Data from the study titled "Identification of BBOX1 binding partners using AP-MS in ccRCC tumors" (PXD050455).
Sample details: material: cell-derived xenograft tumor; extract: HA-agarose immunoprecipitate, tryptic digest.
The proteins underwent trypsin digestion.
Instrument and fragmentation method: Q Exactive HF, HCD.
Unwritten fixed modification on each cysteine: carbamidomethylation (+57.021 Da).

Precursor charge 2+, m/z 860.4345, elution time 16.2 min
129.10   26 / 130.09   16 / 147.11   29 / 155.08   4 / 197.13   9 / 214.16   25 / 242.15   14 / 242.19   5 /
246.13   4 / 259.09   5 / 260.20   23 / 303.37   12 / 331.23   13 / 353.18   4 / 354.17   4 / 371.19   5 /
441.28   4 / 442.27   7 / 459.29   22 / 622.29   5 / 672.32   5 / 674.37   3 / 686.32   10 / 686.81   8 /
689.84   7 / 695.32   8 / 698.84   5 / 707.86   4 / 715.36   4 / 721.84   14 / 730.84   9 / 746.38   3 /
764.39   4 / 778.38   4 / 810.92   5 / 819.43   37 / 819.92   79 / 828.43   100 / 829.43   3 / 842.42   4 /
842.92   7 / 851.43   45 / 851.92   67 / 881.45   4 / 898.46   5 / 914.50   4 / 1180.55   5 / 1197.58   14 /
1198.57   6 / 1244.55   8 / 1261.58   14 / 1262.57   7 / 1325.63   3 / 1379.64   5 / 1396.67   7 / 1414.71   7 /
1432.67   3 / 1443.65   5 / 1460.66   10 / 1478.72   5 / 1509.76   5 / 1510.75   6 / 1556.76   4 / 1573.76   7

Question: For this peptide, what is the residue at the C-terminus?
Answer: K, lysine.

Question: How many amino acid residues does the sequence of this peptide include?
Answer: 14 amino acid residues.

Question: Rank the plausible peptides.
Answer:
  QLEEELRTM[+15.9949]DQALK 99%

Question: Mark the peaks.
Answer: y1-H2O (129.10) | y1-NH3 (130.09) | y1 (147.11) | a2 (214.16) | b2 (242.15) | y2-H2O (242.19) | internal EE (259.09) | y2 (260.20) | y3 (331.23) | b3-H2O (353.18) | b3-NH3 (354.17) | b3 (371.19) | y4-H2O (441.28) | y4-NH3 (442.27) | y4 (459.29) | b10-H2O^2 (622.29) | b11-H2O^2 (686.32) | b11-NH3^2 (686.81) | b11^2 (695.32) | b12-H2O^2 (721.84) | b12^2 (730.84) | b13-H2O^2 (778.38) | prec-CH4SO^2 (828.43) | prec-H2O^2 (851.43) | prec-NH3^2 (851.92) | b7-NH3 (881.45) | b7 (898.46) | y8-CH4SO (914.50) | b10-CH4SO (1197.58) | b10-NH3 (1244.55) | b10 (1261.58) | b11-CH4SO (1325.63) | b12-CH4SO (1396.67) | b12-NH3 (1443.65) | b12 (1460.66) | y12 (1478.72) | b13-CH4SO (1509.76) | b13 (1573.76)

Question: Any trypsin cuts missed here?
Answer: 1, namely after R7.

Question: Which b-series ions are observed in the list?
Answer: b2, b3, b7, b10, b11, b12 and b13.

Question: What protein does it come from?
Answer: Isoform 2 of Tropomyosin beta chain (TPM2, P07951-2), residues 192 to 205; number of other genes with the same peptide: 1.